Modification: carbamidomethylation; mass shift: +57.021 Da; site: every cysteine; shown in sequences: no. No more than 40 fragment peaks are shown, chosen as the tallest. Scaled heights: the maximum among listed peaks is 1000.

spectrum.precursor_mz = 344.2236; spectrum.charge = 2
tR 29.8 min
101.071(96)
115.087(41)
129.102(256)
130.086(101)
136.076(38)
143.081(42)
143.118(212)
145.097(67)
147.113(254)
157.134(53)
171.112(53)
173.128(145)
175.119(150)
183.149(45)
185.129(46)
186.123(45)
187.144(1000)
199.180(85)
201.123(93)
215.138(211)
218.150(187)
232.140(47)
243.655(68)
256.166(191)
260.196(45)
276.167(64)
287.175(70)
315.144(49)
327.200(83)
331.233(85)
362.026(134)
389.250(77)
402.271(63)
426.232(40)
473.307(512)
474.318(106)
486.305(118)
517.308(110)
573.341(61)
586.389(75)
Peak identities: 147.113 is y1 +K, 218.150 is y2 +A, 331.233 is y3 +L, 402.271 is y4 +A, 473.307 is y5 +A, 586.389 is y6 +L, 215.138 is b2 +TL, 129.102 is y1-18, 130.086 is y1-17, 201.123 is y2-17, 187.144 is a2, 115.087 is int. AA-28, 143.081 is int. AA, 157.134 is int. LA-28, 185.129 is int. LA, 256.166 is int. LAA, 327.200 is int. AALA
Sequences that fit:
- TLAALAK (99%)
Mods: none
Molecular formula: C31H58N8O9
Calculated monoisotopic mass: 686.4327 Da
Error: -0.0 ppm
Intensity explained: 63%
Cleavages seen: 6 of 6
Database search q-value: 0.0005
Observed mass: 686.433 Da
Residues the ladder does not order: none

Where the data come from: The sample was sourced from Marchantia polymorpha. Experimental condition: run type: fraction series; material: thallus with rhizoids; pooled conditions: Tak-1, Tak-2, Mpfer-1, Mpmri-1; extract: strong cation exchange fractionation; fraction: SCX fraction 5. The proteins were cleaved with trypsin. These are HCD spectra acquired on Q Exactive Plus.